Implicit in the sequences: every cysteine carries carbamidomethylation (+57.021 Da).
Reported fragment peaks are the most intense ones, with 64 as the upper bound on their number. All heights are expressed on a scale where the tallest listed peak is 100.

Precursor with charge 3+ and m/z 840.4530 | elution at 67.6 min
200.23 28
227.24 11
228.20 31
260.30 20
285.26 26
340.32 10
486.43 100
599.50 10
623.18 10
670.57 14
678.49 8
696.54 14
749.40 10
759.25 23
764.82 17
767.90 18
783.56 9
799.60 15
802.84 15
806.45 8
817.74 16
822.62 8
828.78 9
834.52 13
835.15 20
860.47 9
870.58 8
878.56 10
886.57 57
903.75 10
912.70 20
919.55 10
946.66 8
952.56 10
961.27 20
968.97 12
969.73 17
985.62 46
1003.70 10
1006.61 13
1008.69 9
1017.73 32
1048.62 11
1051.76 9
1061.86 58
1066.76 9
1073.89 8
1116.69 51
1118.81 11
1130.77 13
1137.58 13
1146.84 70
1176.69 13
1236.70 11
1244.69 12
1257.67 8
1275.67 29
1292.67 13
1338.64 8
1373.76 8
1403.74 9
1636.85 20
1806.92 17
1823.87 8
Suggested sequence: NLGIGKISSFEEKMVSEAIPELK (99%)
Mods: none
Theoretical neutral mass: 2518.3353 Da
Precursor error: +0.8 ppm
Explained intensity: 71%
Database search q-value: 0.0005
Observed mass: 2518.337 Da
Order not fixed by the main ion series: G5-K6, F10-E11, P20-E21, L22-K23
Peak annotations:
200.23 28 a2
227.24 11 unknown
228.20 31 b2
260.30 20 y2
285.26 26 b3
340.32 10 unknown
486.43 100 y4
599.50 10 y5
623.18 10 y11 2+
670.57 14 y6
678.49 8 unknown
696.54 14 b7
749.40 10 unknown
759.25 23 unknown
764.82 17 y21 3+
767.90 18 b14 2+
783.56 9 b8
799.60 15 y7
802.84 15 y22 3+
806.45 8 unknown
817.74 16 b15 2+
822.62 8 unknown
828.78 9 unknown
834.52 13 precursor-H2O 3+
835.15 20 unknown
860.47 9 unknown
870.58 8 b9
878.56 10 unknown
886.57 57 y8
903.75 10 y16-H2O 2+
912.70 20 y16 2+
919.55 10 unknown
946.66 8 unknown
952.56 10 unknown
961.27 20 b18 2+
968.97 12 y17 2+
969.73 17 unknown
985.62 46 y9
1003.70 10 unknown
1006.61 13 unknown
1008.69 9 b19-H2O 2+
1017.73 32 b19 2+ or b10
1048.62 11 unknown
1051.76 9 unknown
1061.86 58 y19 2+
1066.76 9 unknown
1073.89 8 unknown
1116.69 51 y10
1118.81 11 unknown
1130.77 13 b21 2+
1137.58 13 unknown
1146.84 70 y21 2+
1176.69 13 unknown
1236.70 11 unknown
1244.69 12 y11
1257.67 8 unknown
1275.67 29 b12
1292.67 13 unknown
1338.64 8 unknown
1373.76 8 y12
1403.74 9 b13
1636.85 20 unknown
1806.92 17 unknown
1823.87 8 y16

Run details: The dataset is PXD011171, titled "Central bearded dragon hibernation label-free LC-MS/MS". The sample comes from Pogona vitticeps. The peptides result from digestion with trypsin. MS/MS acquired on Orbitrap Fusion Lumos. Fragment tolerance: 0.5 m/z.